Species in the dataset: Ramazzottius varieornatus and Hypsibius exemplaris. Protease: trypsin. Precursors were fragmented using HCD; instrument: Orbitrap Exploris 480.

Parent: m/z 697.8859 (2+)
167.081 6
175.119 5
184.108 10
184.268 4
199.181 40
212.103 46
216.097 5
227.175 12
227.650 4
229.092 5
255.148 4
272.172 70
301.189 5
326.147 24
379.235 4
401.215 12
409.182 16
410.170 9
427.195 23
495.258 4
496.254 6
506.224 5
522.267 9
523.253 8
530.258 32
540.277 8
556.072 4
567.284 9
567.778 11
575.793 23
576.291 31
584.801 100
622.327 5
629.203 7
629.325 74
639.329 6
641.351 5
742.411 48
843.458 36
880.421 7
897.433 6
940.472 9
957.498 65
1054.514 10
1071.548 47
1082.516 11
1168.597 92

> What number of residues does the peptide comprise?
It contains 12 residues.

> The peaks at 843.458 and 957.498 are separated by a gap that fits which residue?
They sit 114.040 apart, and that matches asparagine (N) (residue mass 114.043).

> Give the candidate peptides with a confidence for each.
LLPNNTIVEEPR
Reliability: very strong
Other possibilities: none in contention

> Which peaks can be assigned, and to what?
y1+ at 175.119 | PN-CO internal at 184.108 | a2+ at 199.181 | PN internal at 212.103 | NT internal at 216.097 | b2+ at 227.175 | NN internal at 229.092 | y2-NH3+ at 255.148 | y2+ at 272.172 | PNN internal at 326.147 | y3+ at 401.215 | PNNT internal at 427.195 | y4+ at 530.258 | PNNTI internal at 540.277 | y10-H2O++ at 575.793 | y10-NH3++ at 576.291 | y10++ at 584.801 | y5+ at 629.325 | y6+ at 742.411 | y7+ at 843.458 | y8-NH3+ at 940.472 | y8+ at 957.498 | y9-NH3+ at 1054.514 | y9+ at 1071.548 | y10+ at 1168.597

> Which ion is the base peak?
The ion y10++ accounts for m/z 584.801: the last 10 residues (PNNTIVEEPR), charge 2+.

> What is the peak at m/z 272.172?
m/z: 272.172 | Ion: y2+ | Description: the last 2 residues (PR), charge 1+

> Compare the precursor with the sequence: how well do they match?
Calculated m/z: 697.8855; error: +0.5 ppm.